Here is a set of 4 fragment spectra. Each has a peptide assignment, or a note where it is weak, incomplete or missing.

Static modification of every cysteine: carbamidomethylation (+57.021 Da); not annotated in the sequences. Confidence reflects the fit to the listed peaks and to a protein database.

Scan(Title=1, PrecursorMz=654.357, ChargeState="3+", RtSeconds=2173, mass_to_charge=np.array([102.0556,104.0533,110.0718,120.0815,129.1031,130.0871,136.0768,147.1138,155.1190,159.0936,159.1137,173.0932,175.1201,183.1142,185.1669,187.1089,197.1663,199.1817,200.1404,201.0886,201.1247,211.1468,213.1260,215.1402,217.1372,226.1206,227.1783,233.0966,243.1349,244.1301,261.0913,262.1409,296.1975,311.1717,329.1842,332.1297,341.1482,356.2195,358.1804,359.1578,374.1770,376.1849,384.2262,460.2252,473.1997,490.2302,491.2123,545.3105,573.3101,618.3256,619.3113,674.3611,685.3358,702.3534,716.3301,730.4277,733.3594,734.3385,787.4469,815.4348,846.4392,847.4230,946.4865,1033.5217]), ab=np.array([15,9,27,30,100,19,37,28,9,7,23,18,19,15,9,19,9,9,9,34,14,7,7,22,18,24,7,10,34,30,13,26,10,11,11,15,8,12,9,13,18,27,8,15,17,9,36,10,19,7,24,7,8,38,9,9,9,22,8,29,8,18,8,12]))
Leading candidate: KAEMLELLSVLDKN[+0.9840]NDK [80%]; else KAEMLELLSVLDKNN[+0.9840]DK [10%]
Neutral mass: 1960.049 Da
Ion assignments for the first candidate: imm(E) at 102.0556; imm(M) at 104.0533; y1-H2O at 129.1031; y1-NH3 at 130.0871; y1 at 147.1138; internal SV-CO at 159.1137; internal AE-CO at 173.0932; b2-NH3 at 183.1142; internal SV at 187.1089; internal LL-CO at 199.1817; b2 at 200.1404; internal AE at 201.0886; internal LS at 201.1247; internal LE-CO at 215.1402; internal LL at 227.1783; internal EM-CO at 233.0966; internal LE at 243.1349; y2-H2O at 244.1301; internal EM at 261.0913; y2 at 262.1409; b3-H2O at 311.1717; b3 at 329.1842; internal AEM at 332.1297; internal LEL at 356.2195; y3-NH3 at 359.1578; internal EML at 374.1770; y3 at 376.1849; b4 at 460.2252; y4-H2O at 473.1997; y4 at 491.2123; b5 at 573.3101; y5 at 619.3113; a6 at 674.3611; b6 at 702.3534; y6-H2O at 716.3301; y6 at 734.3385; a7 at 787.4469; b7 at 815.4348; y7 at 847.4230; y8 at 946.4865; y9 at 1033.5217

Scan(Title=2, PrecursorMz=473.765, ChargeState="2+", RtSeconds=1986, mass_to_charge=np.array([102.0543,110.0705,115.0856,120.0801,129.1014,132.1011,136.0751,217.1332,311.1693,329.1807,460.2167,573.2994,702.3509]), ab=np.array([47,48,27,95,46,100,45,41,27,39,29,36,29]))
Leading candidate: KAEMLELL [99%]
Backbone bonds with an ion: 5 of 7; Neutral mass: 945.515 Da
Ion assignments: imm(E) at 102.0543; y1 at 132.1011; b3-H2O at 311.1693; b3 at 329.1807; b4 at 460.2167; b5 at 573.2994; b6 at 702.3509

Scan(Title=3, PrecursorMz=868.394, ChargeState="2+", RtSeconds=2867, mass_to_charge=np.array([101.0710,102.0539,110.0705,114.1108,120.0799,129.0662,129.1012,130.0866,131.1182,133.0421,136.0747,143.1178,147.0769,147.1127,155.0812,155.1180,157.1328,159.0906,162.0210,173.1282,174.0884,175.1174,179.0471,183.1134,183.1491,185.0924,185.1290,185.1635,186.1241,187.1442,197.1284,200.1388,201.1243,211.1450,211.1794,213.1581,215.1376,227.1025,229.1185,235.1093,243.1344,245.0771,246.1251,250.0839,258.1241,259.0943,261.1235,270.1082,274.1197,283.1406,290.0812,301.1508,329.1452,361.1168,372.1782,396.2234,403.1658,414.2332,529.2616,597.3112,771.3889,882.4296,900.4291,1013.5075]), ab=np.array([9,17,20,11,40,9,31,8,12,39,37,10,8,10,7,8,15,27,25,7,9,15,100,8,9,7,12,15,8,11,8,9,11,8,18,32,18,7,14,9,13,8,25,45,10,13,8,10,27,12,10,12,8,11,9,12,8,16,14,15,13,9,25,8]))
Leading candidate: DGKLDLEELAECLAC [99%]
Backbone bonds with an ion: 8 of 14; Neutral mass: 1734.773 Da
Ion assignments: imm(E) at 102.0539; imm(C(cam)) at 133.0421; y1 at 179.0471; y2 at 250.0839; b3-H2O at 283.1406; b3 at 301.1508; internal AEC at 361.1168; internal LEE at 372.1782; b4-H2O at 396.2234; internal ECL at 403.1658; b4 at 414.2332; b5 at 529.2616; b7 at 771.3889; b8-H2O at 882.4296; b8 at 900.4291; b9 at 1013.5075

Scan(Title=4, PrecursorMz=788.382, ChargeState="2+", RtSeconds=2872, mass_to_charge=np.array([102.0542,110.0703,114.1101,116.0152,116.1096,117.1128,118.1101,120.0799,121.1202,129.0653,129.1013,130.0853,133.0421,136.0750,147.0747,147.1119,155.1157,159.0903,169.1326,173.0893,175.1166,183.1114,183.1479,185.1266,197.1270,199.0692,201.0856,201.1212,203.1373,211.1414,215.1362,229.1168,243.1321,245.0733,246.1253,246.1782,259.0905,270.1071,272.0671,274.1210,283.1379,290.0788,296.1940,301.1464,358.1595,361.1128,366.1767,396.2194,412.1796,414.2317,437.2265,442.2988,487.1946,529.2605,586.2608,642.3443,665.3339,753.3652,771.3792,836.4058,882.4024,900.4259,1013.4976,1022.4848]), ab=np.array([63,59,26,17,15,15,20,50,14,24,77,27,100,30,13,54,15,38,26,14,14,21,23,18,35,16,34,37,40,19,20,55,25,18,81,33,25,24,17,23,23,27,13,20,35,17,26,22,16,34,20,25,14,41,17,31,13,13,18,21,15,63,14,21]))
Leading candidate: DGKLDLEELAECLA [99%]
Backbone bonds with an ion: 8 of 13; Neutral mass: 1574.749 Da
Ion assignments: imm(E) at 102.0542; imm(C(cam)) at 133.0421; y2-H2O at 185.1266; y2 at 203.1373; b3-H2O at 283.1379; b3 at 301.1464; b4-H2O at 396.2194; b4 at 414.2317; b5 at 529.2605; b6 at 642.3443; b7-H2O at 753.3652; b7 at 771.3792; b8-H2O at 882.4024; b8 at 900.4259; b9 at 1013.4976

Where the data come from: The study's record names Rattus norvegicus and Clonorchis sinensis. Proteins in urea lysis buffer were acetone precipitated, reduced, alkylated and trypsin digested, then desalted on Strata X SPE. NanoLC (EASY-nLC 1000, C18) coupled to an LTQ Orbitrap Elite, data-dependent top-20 HCD. The proteins were cleaved with trypsin. Acquisition instrument: LTQ Orbitrap Elite.